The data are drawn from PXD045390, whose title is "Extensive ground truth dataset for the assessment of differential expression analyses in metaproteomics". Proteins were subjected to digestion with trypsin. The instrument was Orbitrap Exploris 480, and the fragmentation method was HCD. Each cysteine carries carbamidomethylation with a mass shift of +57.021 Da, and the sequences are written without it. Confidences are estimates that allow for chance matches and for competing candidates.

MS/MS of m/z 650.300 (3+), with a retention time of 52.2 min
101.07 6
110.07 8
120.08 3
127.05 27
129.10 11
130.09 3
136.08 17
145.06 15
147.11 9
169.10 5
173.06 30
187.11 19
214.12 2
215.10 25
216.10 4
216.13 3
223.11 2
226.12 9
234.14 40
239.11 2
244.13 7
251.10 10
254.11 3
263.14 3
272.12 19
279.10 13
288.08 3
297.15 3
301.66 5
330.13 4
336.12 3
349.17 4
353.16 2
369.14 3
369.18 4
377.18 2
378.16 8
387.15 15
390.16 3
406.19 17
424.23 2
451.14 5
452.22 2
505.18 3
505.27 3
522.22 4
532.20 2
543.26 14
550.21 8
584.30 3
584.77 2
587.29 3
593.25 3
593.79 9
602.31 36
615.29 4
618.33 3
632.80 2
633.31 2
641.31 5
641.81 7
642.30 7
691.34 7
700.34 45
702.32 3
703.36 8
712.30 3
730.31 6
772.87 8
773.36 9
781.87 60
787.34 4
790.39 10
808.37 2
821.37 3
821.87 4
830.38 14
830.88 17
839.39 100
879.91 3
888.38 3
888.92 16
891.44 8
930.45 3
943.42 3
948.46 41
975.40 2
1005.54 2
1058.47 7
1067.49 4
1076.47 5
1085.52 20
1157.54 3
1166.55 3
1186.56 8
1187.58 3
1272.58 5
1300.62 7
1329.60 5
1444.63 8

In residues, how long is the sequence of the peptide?
Length: 19 residues.

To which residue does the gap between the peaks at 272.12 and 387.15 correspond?
A residue mass of 115.03, that of aspartate (D), matches the observed gap of 115.03.

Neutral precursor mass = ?
It is 1947.878 Da, since (m/z − 1.00728) × 3 gives that value.

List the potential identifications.
#1 GDVDYVNTHGTSTPVGDSK (0.99)

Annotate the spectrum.
y16^2+ at 839.39; y15^2+ at 781.87; y14^2+ at 700.34; y10 at 948.46; y2 at 234.14; y6 at 602.31; b2 at 173.06; internal DV at 215.10; y11 at 1085.52; internal DV-CO at 187.11; b3 at 272.12; Y immonium at 136.08; y4 at 406.19; y16-NH3^2+ at 830.88; y17^2+ at 888.92; b4 at 387.15; a2 at 145.06; y16-H2O^2+ at 830.38; y11^2+ at 543.26; internal DY at 279.10; y1-H2O at 129.10; y8 at 790.39; internal DY-CO at 251.10; y12^2+ at 593.79; y1 at 147.11; y8-NH3 at 773.36; internal VDY at 378.16; y15-H2O^2+ at 772.87; y12 at 1186.56; b14 at 1444.63; y7 at 703.36; y9 at 891.44; H immonium at 110.07; b5 at 550.21; a3 at 244.13; y13-H2O^2+ at 641.81; y13 at 1300.62; y13-NH3^2+ at 642.30; y14-H2O^2+ at 691.34; y6^2+ at 301.66; internal PVGD at 369.18; a5 at 522.22; y3 at 349.17; internal NT at 216.10; internal DVD at 330.13; y2-H2O at 216.13; y1-NH3 at 130.09; b3-H2O at 254.11; b4-H2O at 369.14; y10-H2O at 930.45; y17-H2O^2+ at 879.91; y6-H2O at 584.30; internal YV at 263.14; internal TH at 239.11; internal YVN at 377.18; internal VNTH at 452.22; internal VN at 214.12; internal NTH at 353.16; b5-H2O at 532.20

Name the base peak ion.
For m/z 839.39, the assignment is y16^2+: the last 16 residues (DYVNTHGTSTPVGDSK), charge 2+.

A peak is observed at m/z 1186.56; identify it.
Assignment for m/z 1186.56: y12, i.e. the last 12 residues (THGTSTPVGDSK), charge 1+.

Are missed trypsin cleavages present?
No site was missed.

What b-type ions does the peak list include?
b2, b3, b4, b5 and b14.